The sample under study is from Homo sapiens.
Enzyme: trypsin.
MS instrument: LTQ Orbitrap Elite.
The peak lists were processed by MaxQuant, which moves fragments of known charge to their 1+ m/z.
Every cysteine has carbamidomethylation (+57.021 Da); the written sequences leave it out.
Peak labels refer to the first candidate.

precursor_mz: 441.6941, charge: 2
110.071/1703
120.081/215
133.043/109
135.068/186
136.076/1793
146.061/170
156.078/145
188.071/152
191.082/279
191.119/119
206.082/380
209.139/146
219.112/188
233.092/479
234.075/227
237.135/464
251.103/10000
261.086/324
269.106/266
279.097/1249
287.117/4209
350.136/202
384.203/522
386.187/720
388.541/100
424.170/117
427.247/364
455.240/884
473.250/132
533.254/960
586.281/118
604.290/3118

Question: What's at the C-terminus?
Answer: Methionine, symbol M.

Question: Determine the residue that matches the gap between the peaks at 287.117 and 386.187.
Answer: Taking the difference yields 99.070, in agreement with valine (V), residue mass 99.068.

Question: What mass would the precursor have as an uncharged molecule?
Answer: Using (m/z − 1.00728) × 2, the mass is 881.374 Da.

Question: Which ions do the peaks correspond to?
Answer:
ion	m/z
imm H	110.071
imm F	120.081
imm Y	136.076
internal-AF-CO	191.119
internal-VH-CO	209.139
internal-AF	219.112
internal-VH	237.135
a(2)	251.103
b(2)-H2O	261.086
y(2)-H2O	269.106
b(2)	279.097
y(2)	287.117
b(3)	350.136
internal-FVH	384.203
y(3)	386.187
internal-AFVH	455.240
y(4)	533.254
y(5)	604.290

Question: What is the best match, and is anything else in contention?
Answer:
  DYAFVHM [0.95]

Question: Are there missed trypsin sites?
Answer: Count: 0.

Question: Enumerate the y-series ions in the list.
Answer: y2, y3, y4 and y5.